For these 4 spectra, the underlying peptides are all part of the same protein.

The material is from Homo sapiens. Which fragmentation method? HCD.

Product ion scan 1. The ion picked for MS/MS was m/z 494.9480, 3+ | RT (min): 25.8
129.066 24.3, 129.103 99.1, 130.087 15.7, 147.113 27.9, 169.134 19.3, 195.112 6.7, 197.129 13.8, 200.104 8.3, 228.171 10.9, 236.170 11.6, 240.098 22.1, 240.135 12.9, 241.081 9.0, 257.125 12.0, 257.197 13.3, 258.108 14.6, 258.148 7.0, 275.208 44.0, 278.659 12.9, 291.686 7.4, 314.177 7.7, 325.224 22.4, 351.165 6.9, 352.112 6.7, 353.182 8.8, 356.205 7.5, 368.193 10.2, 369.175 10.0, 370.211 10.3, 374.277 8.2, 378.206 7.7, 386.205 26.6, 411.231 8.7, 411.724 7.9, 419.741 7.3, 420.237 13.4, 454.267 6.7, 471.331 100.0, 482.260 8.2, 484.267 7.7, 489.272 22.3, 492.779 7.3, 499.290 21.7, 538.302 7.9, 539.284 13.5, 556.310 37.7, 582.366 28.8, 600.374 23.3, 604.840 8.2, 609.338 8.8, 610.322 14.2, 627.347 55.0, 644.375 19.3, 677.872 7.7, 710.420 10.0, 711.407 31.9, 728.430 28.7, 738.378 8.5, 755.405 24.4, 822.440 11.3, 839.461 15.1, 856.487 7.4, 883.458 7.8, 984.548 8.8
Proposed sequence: KEQLGAQQEPVKK 0.99
Fragment ions:
* 129.066 = internal GA
* 129.103 = y1-H2O
* 130.087 = y1-NH3
* 147.113 = y1
* 169.134 = internal PV-CO
* 197.129 = internal PV
* 200.104 = internal AQ
* 228.171 = internal VK
* 236.170 = y4^2
* 240.098 = internal EQ-H2O
* 240.135 = b2-H2O
* 257.125 = internal QQ
* 257.197 = y2-H2O
* 258.108 = internal EQ
* 258.148 = b2
* 275.208 = y2
* 278.659 = b5^2
* 291.686 = y5-H2O^2
* 314.177 = b6^2
* 325.224 = internal PVK
* 356.205 = y6-NH3^2
* 368.193 = b3-H2O
* 369.175 = b3-NH3
* 370.211 = internal QLGA
* 374.277 = y3
* 378.206 = b7^2
* 386.205 = b3
* 419.741 = y7-H2O^2
* 420.237 = y7-NH3^2
* 454.267 = internal EPVK
* 471.331 = y4
* 482.260 = b4-NH3
* 484.267 = y9-NH3^2
* 489.272 = prec-NH3^3
* 492.779 = y9^2
* 499.290 = b4
* 538.302 = b5-H2O
* 539.284 = b5-NH3
* 556.310 = b5
* 582.366 = y5-H2O
* 600.374 = y5
* 604.840 = y11-NH3^2
* 609.338 = b6-H2O
* 610.322 = b6-NH3
* 627.347 = b6
* 677.872 = y12^2
* 710.420 = y6-H2O
* 711.407 = y6-NH3
* 728.430 = y6
* 738.378 = b7-NH3
* 755.405 = b7
* 839.461 = y7-NH3
* 856.487 = y7
* 883.458 = b8
* 984.548 = y9

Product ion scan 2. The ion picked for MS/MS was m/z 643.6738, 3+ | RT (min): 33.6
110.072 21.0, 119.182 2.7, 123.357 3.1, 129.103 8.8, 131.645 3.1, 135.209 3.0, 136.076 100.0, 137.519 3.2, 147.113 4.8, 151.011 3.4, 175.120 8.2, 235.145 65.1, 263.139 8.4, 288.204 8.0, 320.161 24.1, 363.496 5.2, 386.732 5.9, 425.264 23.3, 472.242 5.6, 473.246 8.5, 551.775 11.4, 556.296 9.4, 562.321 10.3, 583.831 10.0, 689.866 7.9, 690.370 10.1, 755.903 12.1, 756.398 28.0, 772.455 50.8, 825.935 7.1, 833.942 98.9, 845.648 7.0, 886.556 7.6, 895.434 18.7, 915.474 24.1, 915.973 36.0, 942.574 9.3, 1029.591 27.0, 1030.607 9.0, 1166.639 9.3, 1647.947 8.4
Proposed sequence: VYGVDQTHSGLPLHHIR 0.99
Fragment ions:
* 110.072 = immonium H
* 136.076 = immonium Y
* 175.120 = y1
* 235.145 = a2
* 263.139 = b2
* 288.204 = y2
* 320.161 = b3
* 386.732 = y6^2
* 425.264 = y3
* 556.296 = y15^3
* 562.321 = y4
* 583.831 = y10^2
* 689.866 = y12-NH3^2
* 690.370 = y12-NH3^2 isotope
* 755.903 = y13^2
* 772.455 = y6
* 833.942 = y15^2
* 915.474 = y16^2
* 915.973 = y16^2 isotope
* 942.574 = y8
* 1029.591 = y9
* 1166.639 = y10

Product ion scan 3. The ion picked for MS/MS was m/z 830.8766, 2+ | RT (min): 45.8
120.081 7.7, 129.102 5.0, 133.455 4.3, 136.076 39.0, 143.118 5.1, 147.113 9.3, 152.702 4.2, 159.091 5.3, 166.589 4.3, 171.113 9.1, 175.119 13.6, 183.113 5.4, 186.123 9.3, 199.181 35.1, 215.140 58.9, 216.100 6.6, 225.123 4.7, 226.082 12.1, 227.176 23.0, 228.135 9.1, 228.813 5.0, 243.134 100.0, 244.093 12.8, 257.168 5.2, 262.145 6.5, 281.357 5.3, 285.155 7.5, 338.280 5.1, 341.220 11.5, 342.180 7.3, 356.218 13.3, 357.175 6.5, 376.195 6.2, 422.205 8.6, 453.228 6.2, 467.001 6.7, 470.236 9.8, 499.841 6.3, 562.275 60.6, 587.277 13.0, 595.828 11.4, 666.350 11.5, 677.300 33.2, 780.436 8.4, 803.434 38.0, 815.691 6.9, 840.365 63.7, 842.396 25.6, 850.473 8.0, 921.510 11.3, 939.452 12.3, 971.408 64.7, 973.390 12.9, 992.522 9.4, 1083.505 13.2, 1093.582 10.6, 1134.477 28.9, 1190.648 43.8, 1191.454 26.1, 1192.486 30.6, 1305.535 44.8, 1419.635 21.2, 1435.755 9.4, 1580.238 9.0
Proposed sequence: IELNGYMYDWNSR 0.99
Fragment ions:
* 136.076 = immonium Y
* 159.091 = immonium W
* 175.119 = y1
* 215.140 = a2
* 225.123 = b2-H2O
* 228.135 = internal LN
* 243.134 = b2
* 285.155 = internal LNG
* 356.218 = b3
* 357.175 = internal ELN
* 376.195 = y3
* 562.275 = y4
* 677.300 = y5
* 840.365 = y6
* 971.408 = y7
* 1134.477 = y8
* 1305.535 = y10

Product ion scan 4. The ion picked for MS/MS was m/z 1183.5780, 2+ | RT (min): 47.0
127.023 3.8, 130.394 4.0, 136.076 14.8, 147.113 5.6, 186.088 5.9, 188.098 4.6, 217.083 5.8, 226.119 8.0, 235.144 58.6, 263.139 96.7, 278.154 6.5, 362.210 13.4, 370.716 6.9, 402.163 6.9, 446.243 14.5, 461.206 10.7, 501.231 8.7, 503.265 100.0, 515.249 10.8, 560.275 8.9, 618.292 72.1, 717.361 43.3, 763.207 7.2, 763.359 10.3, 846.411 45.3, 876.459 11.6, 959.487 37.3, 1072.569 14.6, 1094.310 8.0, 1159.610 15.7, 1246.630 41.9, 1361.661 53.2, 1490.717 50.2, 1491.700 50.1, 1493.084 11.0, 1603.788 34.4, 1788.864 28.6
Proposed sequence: YVVSEGQLEDSSLLEVDGPAMK 0.99
Fragment ions:
* 136.076 = immonium Y
* 147.113 = y1
* 186.088 = internal GQ
* 217.083 = internal SE
* 226.119 = internal GPA
* 235.144 = a2
* 263.139 = b2
* 278.154 = y2
* 362.210 = b3
* 402.163 = internal SEGQ
* 446.243 = y4
* 503.265 = y5
* 560.275 = b5-H2O
* 618.292 = y6
* 717.361 = y7
* 763.359 = b7
* 846.411 = y8
* 959.487 = y9
* 1072.569 = y10
* 1159.610 = y11
* 1246.630 = y12
* 1361.661 = y13
* 1490.717 = y14
* 1603.788 = y15
* 1788.864 = y17

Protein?
CASP8 and FADD-like apoptosis regulator (CFLAR, O15519).

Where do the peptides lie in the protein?
KEQLGAQQEPVKK (214-226), VYGVDQTHSGLPLHHIR (321-337), YVVSEGQLEDSSLLEVDGPAMK (360-381), IELNGYMYDWNSR (444-456).

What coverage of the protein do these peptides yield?
A total of 65 of 480 residues (14%).